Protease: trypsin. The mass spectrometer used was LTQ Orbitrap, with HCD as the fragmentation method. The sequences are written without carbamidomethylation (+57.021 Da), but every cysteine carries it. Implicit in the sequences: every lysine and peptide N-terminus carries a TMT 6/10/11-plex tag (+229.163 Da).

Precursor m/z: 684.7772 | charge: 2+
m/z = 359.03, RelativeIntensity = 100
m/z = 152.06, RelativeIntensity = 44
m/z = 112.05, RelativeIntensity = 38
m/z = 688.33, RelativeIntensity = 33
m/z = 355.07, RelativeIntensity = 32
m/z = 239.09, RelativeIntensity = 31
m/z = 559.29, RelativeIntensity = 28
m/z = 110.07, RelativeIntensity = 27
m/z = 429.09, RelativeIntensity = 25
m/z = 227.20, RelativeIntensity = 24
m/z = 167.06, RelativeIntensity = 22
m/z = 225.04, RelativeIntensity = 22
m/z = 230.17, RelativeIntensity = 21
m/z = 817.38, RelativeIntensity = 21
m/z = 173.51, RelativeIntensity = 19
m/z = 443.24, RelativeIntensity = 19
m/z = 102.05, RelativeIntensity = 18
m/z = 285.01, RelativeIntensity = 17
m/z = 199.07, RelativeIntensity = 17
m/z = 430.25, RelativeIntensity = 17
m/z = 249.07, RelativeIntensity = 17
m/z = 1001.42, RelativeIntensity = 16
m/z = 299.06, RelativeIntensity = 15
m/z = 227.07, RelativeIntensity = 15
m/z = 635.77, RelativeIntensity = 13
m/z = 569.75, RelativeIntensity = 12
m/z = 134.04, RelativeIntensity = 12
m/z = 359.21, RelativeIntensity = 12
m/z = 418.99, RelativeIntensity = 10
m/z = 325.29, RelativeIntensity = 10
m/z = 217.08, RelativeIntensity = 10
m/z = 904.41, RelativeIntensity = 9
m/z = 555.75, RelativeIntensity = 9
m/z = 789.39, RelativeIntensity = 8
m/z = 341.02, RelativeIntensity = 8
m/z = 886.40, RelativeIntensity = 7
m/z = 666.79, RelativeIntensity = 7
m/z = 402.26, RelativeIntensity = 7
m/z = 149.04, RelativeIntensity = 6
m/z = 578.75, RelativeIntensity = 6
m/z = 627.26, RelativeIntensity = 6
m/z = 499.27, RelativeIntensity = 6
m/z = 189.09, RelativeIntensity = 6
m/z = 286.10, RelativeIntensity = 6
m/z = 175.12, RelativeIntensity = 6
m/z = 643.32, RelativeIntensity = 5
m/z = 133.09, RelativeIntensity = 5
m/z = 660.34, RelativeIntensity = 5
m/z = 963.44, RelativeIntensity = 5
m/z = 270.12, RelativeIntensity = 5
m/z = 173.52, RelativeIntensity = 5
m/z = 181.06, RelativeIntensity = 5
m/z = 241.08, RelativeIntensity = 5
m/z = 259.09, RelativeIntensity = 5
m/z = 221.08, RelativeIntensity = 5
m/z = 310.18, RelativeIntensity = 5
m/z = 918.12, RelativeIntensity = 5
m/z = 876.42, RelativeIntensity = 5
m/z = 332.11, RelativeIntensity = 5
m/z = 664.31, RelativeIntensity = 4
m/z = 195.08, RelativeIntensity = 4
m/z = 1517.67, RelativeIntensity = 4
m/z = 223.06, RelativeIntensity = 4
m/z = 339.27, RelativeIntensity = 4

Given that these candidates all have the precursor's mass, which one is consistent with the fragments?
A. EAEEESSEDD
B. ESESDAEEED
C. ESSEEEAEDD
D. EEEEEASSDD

A, which is EAEEESSEDD. The b and y ions that match come to 8 for A, 2 for B, 3 for C and 3 for D.

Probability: 99%
Identified fragments:
102.05	E immonium
134.04	y1
230.17	tag ion
249.07	y2
359.21	b1
402.26	a2
430.25	b2
559.29	b3
660.34	a4
688.33	b4
789.39	a5
817.38	b5
876.42	a6
886.40	b6-H2O
904.41	b6